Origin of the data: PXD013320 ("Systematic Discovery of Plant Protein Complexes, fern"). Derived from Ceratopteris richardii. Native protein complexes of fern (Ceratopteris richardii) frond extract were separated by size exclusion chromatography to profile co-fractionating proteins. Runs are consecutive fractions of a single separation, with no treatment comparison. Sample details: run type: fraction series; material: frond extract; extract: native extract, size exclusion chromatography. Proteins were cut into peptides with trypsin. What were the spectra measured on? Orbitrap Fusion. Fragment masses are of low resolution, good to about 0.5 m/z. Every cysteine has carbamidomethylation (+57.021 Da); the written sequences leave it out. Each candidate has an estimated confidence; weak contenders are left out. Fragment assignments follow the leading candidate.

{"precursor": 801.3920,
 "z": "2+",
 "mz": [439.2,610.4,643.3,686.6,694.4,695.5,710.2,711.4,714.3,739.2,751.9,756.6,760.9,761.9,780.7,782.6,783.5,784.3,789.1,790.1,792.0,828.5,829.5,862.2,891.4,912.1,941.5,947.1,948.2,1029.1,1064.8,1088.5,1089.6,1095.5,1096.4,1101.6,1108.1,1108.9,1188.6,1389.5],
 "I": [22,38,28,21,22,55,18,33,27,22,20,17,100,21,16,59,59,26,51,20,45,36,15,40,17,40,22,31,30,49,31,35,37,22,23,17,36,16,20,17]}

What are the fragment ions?
y3 439.2
y5 643.3
y13^2 695.5
y6 714.3
y14^2 751.9
y7 828.5
y7 M+1 829.5
y8 941.5
y9 1101.6
y10 1188.6
y13 1389.5

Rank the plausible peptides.
VLGGSSCLNAGFYTR
Reliability: 99%

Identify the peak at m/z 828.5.
The signal at m/z 828.5 is annotated y7: the last 7 residues (NAGFYTR), charge 1+.

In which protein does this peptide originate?
Glucose-methanol-choline oxidoreductase N-terminal domain-containing protein (KP509_10G018600, A0A8T2TWN7), residues 125 to 139.

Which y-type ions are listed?
y3, y5, y6, y7, y8, y9, y10, y13 and y14.

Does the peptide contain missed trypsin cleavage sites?
None.